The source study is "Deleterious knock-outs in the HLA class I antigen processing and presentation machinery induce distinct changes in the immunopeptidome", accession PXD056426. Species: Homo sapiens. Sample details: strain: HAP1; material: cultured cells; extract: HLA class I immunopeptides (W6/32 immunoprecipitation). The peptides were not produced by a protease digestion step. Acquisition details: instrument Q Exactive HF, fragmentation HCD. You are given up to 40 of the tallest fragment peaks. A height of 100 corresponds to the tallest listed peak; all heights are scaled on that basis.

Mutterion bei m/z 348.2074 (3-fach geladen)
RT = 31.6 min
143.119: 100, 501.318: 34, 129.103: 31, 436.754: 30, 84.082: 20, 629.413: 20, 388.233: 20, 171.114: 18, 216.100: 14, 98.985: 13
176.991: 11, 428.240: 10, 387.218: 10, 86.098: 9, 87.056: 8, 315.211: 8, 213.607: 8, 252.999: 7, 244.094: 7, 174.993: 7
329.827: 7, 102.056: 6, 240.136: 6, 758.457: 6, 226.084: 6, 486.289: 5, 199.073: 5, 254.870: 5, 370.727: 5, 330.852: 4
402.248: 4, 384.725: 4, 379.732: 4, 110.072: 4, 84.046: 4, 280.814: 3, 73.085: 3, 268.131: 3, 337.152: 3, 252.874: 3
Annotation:
143.12,a2
501.32,y4
436.75,y7^2
84.08,immonium K-NH3
629.41,y5
388.23,y3
171.11,b2
216.10,NE-CO internal
428.24,y7-NH3^2
86.10,immonium L/I
87.06,immonium N
315.21,y5^2
244.09,NE internal
102.06,immonium E
758.46,y6
226.08,NE-H2O internal
486.29,y8^2
370.73,y6-H2O^2
379.73,y6^2
84.05,immonium E-H2O
268.13,b3-NH3
Matches:
1. AVNEKINRV	secure, 99%
Mods: none; Share of listed intensity explained: 71%; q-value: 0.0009; Protein's organism: Homo sapiens